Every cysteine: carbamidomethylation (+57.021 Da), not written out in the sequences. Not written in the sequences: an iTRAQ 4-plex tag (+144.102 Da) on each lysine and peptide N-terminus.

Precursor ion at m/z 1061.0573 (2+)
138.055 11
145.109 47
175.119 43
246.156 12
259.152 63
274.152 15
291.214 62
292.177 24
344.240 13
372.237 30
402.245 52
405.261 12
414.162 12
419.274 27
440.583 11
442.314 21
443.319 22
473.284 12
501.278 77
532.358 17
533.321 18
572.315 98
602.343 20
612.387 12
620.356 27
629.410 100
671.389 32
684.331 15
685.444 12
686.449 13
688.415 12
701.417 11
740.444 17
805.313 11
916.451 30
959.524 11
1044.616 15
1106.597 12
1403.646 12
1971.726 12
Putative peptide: NLEAVQTDFSNEPLQK 99%
Modifications: only the fixed ones | Precursor mass error: +0.3 ppm | Cleavages seen: 11 of 15 | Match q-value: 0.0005 | Source protein: Guanine nucleotide-exchange factor SEC12 (Preb, Q9WUQ2) | Residues: 143-158 | Species: Mus musculus | Neutral mass: 2120.100 Da | Order not fixed by the main ion series: Q6-D8, S10-E12
Peak identities: 629.410 = y4, 572.315 = b4, 501.278 = b3, 259.152 = b1, 291.214 = y1, 402.245 = y2-NH3, 145.109 = whole tag, 671.389 = b5, 372.237 = b2, 419.274 = y2, 532.358 = y3, 740.444 = y5-H2O, 344.240 = a2, 1106.597 = y8, 612.387 = y4-NH3, 473.284 = a3, 959.524 = y7

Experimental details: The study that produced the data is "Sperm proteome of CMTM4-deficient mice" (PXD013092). Material from Mus musculus was analysed. Cmtm4 knockout mice made by CRISPR-Cas9 show male infertility. Sperm proteins from pooled knockout and wild-type mice were compared by iTRAQ-labelled quantitative proteomics. Recorded for this sample: material: sperm; itraq mix: Cmtm4 knockout and wild type. The proteins were cleaved with trypsin. Measured on Q Exactive.